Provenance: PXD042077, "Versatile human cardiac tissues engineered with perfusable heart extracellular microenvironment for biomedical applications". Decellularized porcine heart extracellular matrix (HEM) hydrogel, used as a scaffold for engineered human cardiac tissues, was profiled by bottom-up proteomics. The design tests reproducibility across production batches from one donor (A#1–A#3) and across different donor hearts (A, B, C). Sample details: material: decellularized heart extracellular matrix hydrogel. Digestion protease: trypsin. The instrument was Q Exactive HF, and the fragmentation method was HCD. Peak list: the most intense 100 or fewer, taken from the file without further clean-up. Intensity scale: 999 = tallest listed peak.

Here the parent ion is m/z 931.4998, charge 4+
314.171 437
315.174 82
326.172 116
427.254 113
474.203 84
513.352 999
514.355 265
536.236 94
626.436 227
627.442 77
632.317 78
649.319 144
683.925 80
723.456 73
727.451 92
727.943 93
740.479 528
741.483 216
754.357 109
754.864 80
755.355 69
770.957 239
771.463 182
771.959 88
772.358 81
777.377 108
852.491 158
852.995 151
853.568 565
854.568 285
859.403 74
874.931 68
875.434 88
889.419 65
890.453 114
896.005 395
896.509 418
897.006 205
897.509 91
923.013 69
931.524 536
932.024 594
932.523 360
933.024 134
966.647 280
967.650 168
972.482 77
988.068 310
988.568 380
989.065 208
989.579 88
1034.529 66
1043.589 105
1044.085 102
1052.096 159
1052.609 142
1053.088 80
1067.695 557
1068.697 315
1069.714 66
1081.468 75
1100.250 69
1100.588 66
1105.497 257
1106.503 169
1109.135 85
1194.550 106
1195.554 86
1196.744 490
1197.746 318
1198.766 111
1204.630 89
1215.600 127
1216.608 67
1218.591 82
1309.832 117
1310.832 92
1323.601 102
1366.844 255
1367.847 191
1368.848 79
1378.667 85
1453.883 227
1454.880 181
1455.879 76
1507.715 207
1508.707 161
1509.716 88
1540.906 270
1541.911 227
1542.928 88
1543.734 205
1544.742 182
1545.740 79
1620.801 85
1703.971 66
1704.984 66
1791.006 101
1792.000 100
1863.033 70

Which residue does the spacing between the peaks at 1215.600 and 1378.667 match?
Peak-to-peak difference 163.067; matches tyrosine (Y), residue mass 163.063.

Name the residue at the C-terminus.
Arginine, written R.

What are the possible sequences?
IAELC(cam)ANSIKDYELQLASYSSGLETLLNIPIKR
Match probability: 0.99

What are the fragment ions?
513.352 = y4 | 626.436 = y5 | 740.479 = y6 | 853.568 = y7 | 966.647 = y8 | 1067.695 = y9 | 1196.744 = y10 | 1309.832 = y11 | 1366.844 = y12 | 683.925 = y12^2 | 1453.883 = y13 | 1540.906 = y14 | 770.957 = y14^2 | 1703.971 = y15 | 852.491 = y15^2 | 1791.006 = y16 | 896.005 = y16^2 | 988.068 = y18^2 | 1052.096 = y19^2 | 314.171 = b3 | 427.254 = b4 | 859.403 = b8 | 972.482 = b9 | 1215.600 = b11 | 1378.667 = b12 | 1507.715 = b13 | 754.357 = b13^2 | 1620.801 = b14 | 874.931 = b15^2 | 723.456 = y6-NH3 | 923.013 = y17-NH3^2 | 1043.589 = y19-NH3^2 | 474.203 = AELC(cam) internal | 536.236 = KDYE internal | 315.174 = b3 13C | 514.355 = y4 13C | 627.442 = y5 13C | 741.483 = y6 13C | 754.864 = b13^2 13C | 771.463 = y14^2 13C | 771.959 = y14^2 13C2 | 852.995 = y15^2 13C | 854.568 = y7 13C | 875.434 = b15^2 13C | 896.509 = y16^2 13C | 897.006 = y16^2 13C2 | 897.509 = y16^2 13C3 | 967.650 = y8 13C | 988.568 = y18^2 13C | 989.065 = y18^2 13C2 | 1044.085 = y19-NH3^2 13C | 1068.697 = y9 13C | 1197.746 = y10 13C | 1216.608 = b11 13C | 1310.832 = y11 13C | 1367.847 = y12 13C | 1368.848 = y12 13C2 | 1454.880 = y13 13C | 1455.879 = y13 13C2 | 1508.707 = b13 13C | 1509.716 = b13 13C2 | 1541.911 = y14 13C | 1542.928 = y14 13C2 | 1704.984 = y15 13C | 1792.000 = y16 13C